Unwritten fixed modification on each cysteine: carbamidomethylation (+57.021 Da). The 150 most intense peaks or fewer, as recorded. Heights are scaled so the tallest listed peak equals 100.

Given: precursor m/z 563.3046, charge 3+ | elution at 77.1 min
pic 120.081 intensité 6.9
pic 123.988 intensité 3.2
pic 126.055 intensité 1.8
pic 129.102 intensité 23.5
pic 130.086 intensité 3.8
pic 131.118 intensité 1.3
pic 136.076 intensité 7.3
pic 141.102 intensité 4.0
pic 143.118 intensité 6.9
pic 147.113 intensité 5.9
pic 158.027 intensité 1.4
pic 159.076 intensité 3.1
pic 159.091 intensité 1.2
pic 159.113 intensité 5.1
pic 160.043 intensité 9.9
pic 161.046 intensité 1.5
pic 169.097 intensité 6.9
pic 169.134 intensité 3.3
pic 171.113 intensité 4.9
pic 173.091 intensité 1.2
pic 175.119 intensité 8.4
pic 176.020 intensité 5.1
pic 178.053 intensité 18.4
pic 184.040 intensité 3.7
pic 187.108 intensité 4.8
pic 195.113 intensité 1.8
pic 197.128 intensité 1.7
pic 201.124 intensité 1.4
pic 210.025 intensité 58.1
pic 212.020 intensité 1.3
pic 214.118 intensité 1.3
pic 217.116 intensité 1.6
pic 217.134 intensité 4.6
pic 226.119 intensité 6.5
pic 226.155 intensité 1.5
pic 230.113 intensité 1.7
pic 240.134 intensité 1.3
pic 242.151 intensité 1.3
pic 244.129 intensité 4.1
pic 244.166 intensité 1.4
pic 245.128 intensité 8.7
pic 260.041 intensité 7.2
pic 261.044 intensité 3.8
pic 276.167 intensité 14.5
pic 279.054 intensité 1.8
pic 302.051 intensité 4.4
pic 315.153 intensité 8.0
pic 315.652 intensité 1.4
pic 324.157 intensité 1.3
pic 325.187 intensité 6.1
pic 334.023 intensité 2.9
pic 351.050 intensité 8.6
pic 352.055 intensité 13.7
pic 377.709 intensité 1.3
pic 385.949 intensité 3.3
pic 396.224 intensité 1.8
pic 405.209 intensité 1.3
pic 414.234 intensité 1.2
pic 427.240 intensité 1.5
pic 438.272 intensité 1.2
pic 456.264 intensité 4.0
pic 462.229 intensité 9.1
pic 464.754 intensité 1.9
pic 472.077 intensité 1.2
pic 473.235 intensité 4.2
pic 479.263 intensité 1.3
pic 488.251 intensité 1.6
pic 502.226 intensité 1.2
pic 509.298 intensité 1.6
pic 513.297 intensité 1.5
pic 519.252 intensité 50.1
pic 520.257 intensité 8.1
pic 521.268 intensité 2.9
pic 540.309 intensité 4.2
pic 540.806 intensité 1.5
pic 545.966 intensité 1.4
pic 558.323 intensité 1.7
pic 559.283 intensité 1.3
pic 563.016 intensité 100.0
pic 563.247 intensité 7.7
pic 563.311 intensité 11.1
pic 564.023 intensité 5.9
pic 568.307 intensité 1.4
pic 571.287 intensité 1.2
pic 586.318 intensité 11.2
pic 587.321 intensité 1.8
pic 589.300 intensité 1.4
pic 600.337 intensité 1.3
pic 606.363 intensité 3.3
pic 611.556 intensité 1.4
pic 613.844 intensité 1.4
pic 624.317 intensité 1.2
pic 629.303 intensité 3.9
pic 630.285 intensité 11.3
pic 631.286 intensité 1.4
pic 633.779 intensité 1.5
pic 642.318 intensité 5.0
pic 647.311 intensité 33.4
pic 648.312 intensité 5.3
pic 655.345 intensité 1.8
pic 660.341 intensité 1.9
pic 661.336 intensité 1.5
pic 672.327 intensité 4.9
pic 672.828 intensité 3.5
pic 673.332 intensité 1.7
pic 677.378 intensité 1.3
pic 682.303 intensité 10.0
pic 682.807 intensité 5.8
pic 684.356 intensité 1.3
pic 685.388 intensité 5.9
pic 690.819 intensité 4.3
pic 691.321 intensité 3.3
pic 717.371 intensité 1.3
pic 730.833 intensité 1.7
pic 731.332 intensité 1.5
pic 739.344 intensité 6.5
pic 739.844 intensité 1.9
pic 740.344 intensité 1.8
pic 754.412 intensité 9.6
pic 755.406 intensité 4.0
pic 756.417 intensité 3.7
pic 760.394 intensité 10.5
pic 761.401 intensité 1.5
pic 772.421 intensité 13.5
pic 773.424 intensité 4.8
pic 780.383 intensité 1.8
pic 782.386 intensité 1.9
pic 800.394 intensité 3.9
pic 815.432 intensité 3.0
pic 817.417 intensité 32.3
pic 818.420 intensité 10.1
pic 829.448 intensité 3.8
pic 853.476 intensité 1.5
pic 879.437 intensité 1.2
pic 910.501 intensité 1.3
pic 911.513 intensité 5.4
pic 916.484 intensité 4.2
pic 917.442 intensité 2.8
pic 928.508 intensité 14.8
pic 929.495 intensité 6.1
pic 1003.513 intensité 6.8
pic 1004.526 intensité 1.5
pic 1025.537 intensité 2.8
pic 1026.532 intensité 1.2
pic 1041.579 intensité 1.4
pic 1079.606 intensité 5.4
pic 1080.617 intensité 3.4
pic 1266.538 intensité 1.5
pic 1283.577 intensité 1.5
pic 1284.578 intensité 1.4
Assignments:
internal GL-CO	143.118
internal VS-CO	159.113
internal VS-H2O	169.097
internal GL	171.113
b_2	173.091
y_1	175.119
internal VS	187.108
internal SVG-H2O	226.119
internal LQ	242.151
internal SVG	244.129
y_2	276.167
y_6-H2O 2+	315.153
y_6-H2O 2+ M+1	315.652
y_6 2+	324.157
b_8-H2O 2+	377.709
y_3	405.209
internal KGDI	414.234
b_9-H2O 2+	427.240
y_4	462.229
b_10 2+	464.754
b_5	473.235
y_5-NH3	502.226
y_5	519.252
y_5 M+1	520.257
a_6	558.323
b_6-H2O	568.307
b_6	586.318
b_6 M+1	587.321
b_13 2+	613.844
y_6-H2O	629.303
y_6-NH3	630.285
y_6-NH3 M+1	631.286
y_6	647.311
y_6 M+1	648.312
b_7	685.388
b_8-H2O	754.412
y_7	760.394
y_7 M+1	761.401
b_8	772.421
b_8 M+1	773.424
y_8-NH3	800.394
y_8	817.417
y_8 M+1	818.420
b_9-H2O	853.476
b_10-H2O	910.501
y_9	916.484
b_10	928.508
y_10	1003.513
Sequence: ATKGDIVSVGLQGGETR (secure, 99%)
PTMs: none
Chemical formula: C70H122N22O26
Calculated monoisotopic mass: 1686.8901 Da
Precursor mass error: +1.1 ppm
Share of listed intensity explained: 40%
Backbone bonds with an ion: 13 of 16
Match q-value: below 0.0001
Residues whose order the peaks leave open: A1-T2, K3-D5

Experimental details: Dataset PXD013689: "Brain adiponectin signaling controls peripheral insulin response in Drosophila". Species of origin: Drosophila melanogaster. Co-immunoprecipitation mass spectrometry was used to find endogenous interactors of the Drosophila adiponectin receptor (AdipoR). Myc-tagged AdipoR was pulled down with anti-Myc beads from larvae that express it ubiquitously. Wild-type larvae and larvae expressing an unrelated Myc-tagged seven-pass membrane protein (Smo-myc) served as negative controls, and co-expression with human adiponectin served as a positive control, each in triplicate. Conditions of this sample: material: whole larvae lysate; extract: anti-Myc immunoprecipitation. Protease: trypsin. Instrument of acquisition: Q Exactive.